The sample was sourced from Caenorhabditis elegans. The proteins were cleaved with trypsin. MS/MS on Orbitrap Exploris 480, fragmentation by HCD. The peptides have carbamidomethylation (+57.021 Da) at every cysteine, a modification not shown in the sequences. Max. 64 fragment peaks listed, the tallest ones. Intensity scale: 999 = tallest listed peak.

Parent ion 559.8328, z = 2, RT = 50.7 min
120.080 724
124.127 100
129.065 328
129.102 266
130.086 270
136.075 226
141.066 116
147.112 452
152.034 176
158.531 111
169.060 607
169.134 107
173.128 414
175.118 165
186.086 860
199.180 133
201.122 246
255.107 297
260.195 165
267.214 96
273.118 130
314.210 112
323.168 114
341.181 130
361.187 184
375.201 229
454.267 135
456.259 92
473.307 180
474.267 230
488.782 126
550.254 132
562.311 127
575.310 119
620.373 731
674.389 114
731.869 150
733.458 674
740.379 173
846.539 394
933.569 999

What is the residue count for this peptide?
It has 10 residues.

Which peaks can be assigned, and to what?
- 147.112: y1 +K
- 260.195: y2 +I
- 473.307: y4 +NV
- 620.373: y5 +F
- 733.458: y6 +L
- 846.539: y7 +L
- 933.569: y8 +S
- 186.086: b2 +GQ
- 273.118: b3 +S
- 129.102: y1-H2O
- 130.086: y1-NH3
- 169.060: b2-NH3
- 255.107: b3-H2O
- 173.128: int(SL-CO)
- 201.122: int(SL)
- 361.187: int(FNV)
- 375.201: int(LFN)
- 474.267: int(LFNV)
- 120.080: imm. F

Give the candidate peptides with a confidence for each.
GQSLLFNVIK 0.99